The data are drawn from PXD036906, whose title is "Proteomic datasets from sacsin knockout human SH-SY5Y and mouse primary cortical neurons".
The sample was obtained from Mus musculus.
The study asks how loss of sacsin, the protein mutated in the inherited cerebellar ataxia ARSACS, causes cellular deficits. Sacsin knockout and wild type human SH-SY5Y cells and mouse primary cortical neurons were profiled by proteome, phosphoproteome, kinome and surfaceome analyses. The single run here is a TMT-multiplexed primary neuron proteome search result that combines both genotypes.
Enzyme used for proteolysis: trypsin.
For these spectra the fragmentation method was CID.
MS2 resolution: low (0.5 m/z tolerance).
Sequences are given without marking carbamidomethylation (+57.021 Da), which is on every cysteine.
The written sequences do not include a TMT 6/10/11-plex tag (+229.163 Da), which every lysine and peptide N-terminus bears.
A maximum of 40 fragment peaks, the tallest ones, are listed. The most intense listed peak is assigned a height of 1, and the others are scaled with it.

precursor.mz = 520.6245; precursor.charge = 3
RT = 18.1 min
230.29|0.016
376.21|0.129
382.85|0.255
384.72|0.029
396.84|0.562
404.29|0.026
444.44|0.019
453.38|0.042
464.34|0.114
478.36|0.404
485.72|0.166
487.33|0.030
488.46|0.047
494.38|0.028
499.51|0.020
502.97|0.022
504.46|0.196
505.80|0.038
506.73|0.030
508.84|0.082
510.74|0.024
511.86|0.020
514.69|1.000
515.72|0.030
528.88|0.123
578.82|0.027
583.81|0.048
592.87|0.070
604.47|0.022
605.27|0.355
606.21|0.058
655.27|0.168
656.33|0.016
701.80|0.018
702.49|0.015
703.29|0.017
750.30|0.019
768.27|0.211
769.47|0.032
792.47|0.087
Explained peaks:
376.21,y1 +K
504.46,y2 +Q
605.27,y3 +T
768.27,y4 +Y
384.72,y4^2
453.38,y5^2 +H
578.82,y8^2 +PPG
404.29,b2 +SS
655.27,b5 +PPG
792.47,b6 +H
396.84,b6^2
478.36,b7^2 +Y
528.88,b8^2 +T
592.87,b9^2 +Q
487.33,y2-NH3
583.81,b9-H2O^2
514.69,parent-H2O^3
606.21,y3 iso1
656.33,b5 iso1
769.47,y4 iso1
Rank 1: SSPPGHYTQK [high]
Modifications: only the fixed ones | Calculated monoisotopic mass: 1558.8509 Da | Error: +0.5 ppm | Explained intensity: 78% | Backbone bonds with an ion: 6 of 9 | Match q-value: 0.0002 | Protein: OCIA domain-containing protein 1 (Ociad1, Q9CRD0) | Residues: 122-131 | Protein's organism: Mus musculus | Order taken from the database: S1-S2, P3-G5